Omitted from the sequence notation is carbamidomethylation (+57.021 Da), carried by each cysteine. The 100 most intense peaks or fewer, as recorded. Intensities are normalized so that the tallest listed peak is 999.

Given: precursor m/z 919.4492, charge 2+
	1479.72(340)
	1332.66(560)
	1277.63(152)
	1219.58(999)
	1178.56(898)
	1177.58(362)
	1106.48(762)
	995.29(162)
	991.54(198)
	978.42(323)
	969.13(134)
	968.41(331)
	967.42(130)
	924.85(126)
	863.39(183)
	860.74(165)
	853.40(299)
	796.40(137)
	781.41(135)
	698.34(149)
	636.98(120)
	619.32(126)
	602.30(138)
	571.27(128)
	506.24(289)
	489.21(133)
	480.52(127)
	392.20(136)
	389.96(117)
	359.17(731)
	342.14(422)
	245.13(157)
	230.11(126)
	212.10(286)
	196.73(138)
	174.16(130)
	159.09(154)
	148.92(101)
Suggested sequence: NPFFLIQDVNDMQTR
P(correct): 99%
Runners-up: none close
Formula: C81H124N22O25S
Calculated monoisotopic mass: 1836.8829 Da
Mass error: +0.5 ppm
Bonds covered: 7 of 14
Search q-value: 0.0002
Source protein: Transcription termination factor 3, mitochondrial (C50F4.12, Q18746)
Residues: 213-227
Measured neutral mass: 1836.884 Da
Residues the ladder does not order: N1-P2, V9-R15
Assigned peaks:
y10 1219.58
y9 1106.48
b3 359.17
y11 1332.66
b3-17 342.14
y12 1479.72
y8 978.42
b4 506.24
b2 212.10
y7 863.39
int. PF 245.13
b5-17 602.30
b4-17 489.21
b5 619.32
int. QT 230.11

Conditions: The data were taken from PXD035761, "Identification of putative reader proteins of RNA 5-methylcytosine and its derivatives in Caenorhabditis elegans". organism=Caenorhabditis elegans. The sample: material: whole worm lysate, RNA bait pulldown; time: gravid adult; medium: NGM plates with E. coli HB101. The proteins underwent trypsin digestion. Run on Q Exactive. Multiply charged fragments may be listed at their singly charged m/z, since the data were charge-deconvoluted.